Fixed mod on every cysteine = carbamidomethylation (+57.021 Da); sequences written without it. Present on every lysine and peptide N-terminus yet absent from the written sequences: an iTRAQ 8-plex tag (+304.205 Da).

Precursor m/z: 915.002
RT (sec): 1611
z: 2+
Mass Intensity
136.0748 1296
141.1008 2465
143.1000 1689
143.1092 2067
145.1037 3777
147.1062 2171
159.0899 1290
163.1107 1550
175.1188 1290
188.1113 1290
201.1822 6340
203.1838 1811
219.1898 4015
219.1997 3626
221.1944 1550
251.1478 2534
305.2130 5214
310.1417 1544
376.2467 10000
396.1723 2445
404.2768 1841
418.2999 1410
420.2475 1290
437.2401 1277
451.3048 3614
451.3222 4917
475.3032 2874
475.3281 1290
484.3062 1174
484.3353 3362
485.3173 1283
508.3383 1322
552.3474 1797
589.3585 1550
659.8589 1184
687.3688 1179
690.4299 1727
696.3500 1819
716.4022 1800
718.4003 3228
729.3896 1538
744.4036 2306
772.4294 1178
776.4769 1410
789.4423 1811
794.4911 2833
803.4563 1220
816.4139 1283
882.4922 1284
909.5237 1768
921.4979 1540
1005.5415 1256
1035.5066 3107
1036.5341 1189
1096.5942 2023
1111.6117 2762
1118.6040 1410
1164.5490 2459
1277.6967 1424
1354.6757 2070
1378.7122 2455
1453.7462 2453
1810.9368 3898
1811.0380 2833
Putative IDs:
* AVNEAMDELTK: very high
Modifications: only the fixed ones; Theoretical neutral mass: 1827.9862 Da; Intensity explained: 31%; Bonds covered: 9 of 10; Observed mass: 1827.989 Da; Order not shown by the fragments: L9-T10
Peak annotations:
305.2130	whole tag
376.2467	b1+
451.3222	y1+
589.3585	b3+
718.4003	b4+
776.4769	y4-H2O+
789.4423	b5+
794.4911	y4+
909.5237	y5+
1035.5066	b7+
1111.6117	y7+
1164.5490	b8+
1354.6757	y9+
1453.7462	y10+

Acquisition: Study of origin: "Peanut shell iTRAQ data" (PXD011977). This one is from Arachis hypogaea. Cleaved with trypsin. Analysis was carried out on TripleTOF 5600.